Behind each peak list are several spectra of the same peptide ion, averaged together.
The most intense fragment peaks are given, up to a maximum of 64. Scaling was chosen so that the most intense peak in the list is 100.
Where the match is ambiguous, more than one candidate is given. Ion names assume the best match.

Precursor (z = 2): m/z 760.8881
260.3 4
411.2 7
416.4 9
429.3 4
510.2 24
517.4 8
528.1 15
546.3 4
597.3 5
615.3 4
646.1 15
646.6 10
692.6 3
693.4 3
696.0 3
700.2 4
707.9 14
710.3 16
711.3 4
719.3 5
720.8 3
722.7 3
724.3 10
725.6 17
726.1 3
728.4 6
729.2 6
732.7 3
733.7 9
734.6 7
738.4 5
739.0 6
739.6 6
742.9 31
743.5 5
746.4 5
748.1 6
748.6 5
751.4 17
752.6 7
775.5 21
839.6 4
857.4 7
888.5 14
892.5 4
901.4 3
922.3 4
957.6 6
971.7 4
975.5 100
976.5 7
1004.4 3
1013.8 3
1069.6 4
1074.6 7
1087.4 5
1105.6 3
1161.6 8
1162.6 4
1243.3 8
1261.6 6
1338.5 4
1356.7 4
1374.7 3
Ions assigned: 260.3 (y2 +LK), 416.4 (y4 +GV), 517.4 (y5 +T), 646.6 (y6 +E), 775.5 (y7 +E), 888.5 (y8 +L), 975.5 (y9 +S), 1074.6 (y10 +V), 1161.6 (y11 +S), 546.3 (b5), 746.4 (b7 +SL), 1004.4 (b9 +EE), 1105.6 (b10 +T), 1261.6 (b12 +GV), 957.6 (y9-H2O), 429.3 (b4-H2O), 528.1 (b5-H2O), 615.3 (b6-H2O), 728.4 (b7-H2O), 857.4 (b8-H2O), 1087.4 (b10-H2O), 1356.7 (b13-H2O)
Candidate sequences:
1. ETESVSLEETGVLK, probability 99%
Mods: none; Formula: C64H109N15O27; Monoisotopic mass: 1519.7617 Da; Bonds covered: 9 of 13; Protein: tRNA-dihydrouridine(47) synthase [NAD(P)(+)] (dus3, Q9UTH9); Residues whose order the peaks leave open: E1-E3, G11-V12, L13-K14

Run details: The sample material stems from Schizosaccharomyces pombe. Fragmentation used: CID. Expect fragment mass errors of up to 0.5 m/z.